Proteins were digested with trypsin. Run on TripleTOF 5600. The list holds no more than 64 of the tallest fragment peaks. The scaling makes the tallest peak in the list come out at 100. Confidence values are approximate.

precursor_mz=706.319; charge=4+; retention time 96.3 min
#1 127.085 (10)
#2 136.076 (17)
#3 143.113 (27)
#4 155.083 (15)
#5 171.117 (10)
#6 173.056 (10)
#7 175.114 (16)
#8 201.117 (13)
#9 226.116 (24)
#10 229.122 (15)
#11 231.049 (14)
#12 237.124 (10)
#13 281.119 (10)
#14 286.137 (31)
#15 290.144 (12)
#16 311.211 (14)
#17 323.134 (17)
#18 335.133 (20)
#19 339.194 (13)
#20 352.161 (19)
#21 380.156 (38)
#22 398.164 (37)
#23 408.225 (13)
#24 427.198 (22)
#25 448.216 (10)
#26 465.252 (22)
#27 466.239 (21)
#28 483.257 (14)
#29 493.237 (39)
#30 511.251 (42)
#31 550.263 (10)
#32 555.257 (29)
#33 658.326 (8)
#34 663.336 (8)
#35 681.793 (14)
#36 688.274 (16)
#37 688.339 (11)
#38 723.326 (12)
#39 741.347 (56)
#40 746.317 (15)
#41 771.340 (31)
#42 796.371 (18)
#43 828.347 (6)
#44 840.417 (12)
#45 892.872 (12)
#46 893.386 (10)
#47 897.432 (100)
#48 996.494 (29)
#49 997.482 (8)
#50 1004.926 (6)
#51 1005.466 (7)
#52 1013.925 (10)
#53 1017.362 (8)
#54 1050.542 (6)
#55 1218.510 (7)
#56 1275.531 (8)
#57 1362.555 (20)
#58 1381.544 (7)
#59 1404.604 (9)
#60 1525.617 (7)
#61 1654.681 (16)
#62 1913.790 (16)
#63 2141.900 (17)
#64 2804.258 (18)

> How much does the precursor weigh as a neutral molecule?
It comes to 2821.247 Da, via (m/z − 1.00728) × 4.

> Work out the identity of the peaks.
127.085 [internal GP-CO] | 136.076 [immonium Y] | 155.083 [internal GP] | 173.056 [b2] | 226.116 [internal GPA] | 290.144 [y2] | 380.156 [b5-H2O] | 398.164 [b5] | 427.198 [y3] | 483.257 [a6] | 493.237 [b6-H2O] | 511.251 [b6] | 550.263 [b7-H2O] | 555.257 [y4] | 663.336 [b8-H2O] | 723.326 [y5-H2O] | 741.347 [y5] | 746.317 [y10^2] | 771.340 [y18^3] | 796.371 [b9] | 840.417 [y6] | 897.432 [y7] | 996.494 [y8] | 1004.926 [y15-H2O^2] | 1013.925 [y15^2] | 1404.604 [y9] | 1654.681 [y11] | 1913.790 [y14] | 2141.900 [y16]

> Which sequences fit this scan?
GDGPAIGIDLGTTYSC(gsh)VGVWQHDR (85%)

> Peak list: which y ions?
y2, y3, y4, y5, y6, y7, y8, y9, y10, y11, y14, y15, y16 and y18.

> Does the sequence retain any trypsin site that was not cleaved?
Count: 0.